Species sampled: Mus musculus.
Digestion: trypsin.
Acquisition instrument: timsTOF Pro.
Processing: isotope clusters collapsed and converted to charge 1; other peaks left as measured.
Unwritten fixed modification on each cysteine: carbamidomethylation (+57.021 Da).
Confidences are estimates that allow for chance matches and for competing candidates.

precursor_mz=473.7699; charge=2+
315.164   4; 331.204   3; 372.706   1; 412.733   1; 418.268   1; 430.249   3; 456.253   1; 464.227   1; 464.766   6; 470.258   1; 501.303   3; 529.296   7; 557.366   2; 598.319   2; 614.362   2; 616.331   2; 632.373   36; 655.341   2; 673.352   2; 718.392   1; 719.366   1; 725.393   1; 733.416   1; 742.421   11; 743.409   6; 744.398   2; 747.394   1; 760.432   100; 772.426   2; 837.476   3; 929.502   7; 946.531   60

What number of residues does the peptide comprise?
Residue count: 8.

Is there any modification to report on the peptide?
Yes, this peptide has hydroxyisobutyrylation on K4.

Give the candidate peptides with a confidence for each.
SVQK(hib)SGVR
Estimated confidence: 0.90

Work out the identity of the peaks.
760.43	y6
946.53	precursor
632.37	y5
742.42	y6-H2O
529.30	b4
743.41	y6-NH3
464.77	precursor-H2O²⁺
315.16	b3
331.20	y3
501.30	a4
430.25	y7²⁺
772.43	b7
616.33	b5
598.32	b5-H2O
614.36	y5-H2O
673.35	b6
655.34	b6-H2O

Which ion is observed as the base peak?
m/z 760.432 is assigned as y6, that is, the last 6 residues (QKSGVR), charge 1+.